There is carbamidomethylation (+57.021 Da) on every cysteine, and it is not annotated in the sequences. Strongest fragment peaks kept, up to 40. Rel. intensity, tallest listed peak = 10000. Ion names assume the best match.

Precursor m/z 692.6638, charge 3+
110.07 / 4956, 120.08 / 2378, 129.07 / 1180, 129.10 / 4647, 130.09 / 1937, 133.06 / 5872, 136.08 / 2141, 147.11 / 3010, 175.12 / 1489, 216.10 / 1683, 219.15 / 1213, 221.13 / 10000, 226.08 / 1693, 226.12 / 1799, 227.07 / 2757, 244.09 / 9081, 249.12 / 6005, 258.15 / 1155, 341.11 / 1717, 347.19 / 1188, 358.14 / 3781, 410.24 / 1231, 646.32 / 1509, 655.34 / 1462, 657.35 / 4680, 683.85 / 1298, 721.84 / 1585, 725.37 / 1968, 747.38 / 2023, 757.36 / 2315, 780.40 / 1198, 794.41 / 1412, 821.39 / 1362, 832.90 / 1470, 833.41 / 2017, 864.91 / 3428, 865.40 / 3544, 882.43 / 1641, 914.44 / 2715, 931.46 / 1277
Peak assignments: 147.11 = y1, 780.40 = y6, 721.84 = y12(2+), 757.36 = y13(2+), 821.39 = y14(2+), 864.91 = y15(2+), 914.44 = y16(2+), 249.12 = b2, 129.10 = y1-H2O, 130.09 = y1-NH3, 832.90 = y15-CH4SO(2+), 882.43 = y16-CH4SO(2+), 221.13 = a2, 120.08 = immonium F, 136.08 = immonium Y, 833.41 = y15-CH4SO(2+) isotope
ID: TFVSQASATM(ox)QQYAQRDK
Confidence in the match: 90%
Formula: C87H138N26O31S | Calculated monoisotopic mass: 2074.9742 Da | Precursor mass error: -2.2 ppm | Share of listed intensity explained: 44% | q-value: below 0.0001 | Observed mass: 2074.970 Da

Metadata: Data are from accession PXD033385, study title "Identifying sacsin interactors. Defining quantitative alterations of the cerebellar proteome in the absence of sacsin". Species in the dataset: Homo sapiens and Mus musculus. For digestion, trypsin was used. Peptide fragmentation: HCD.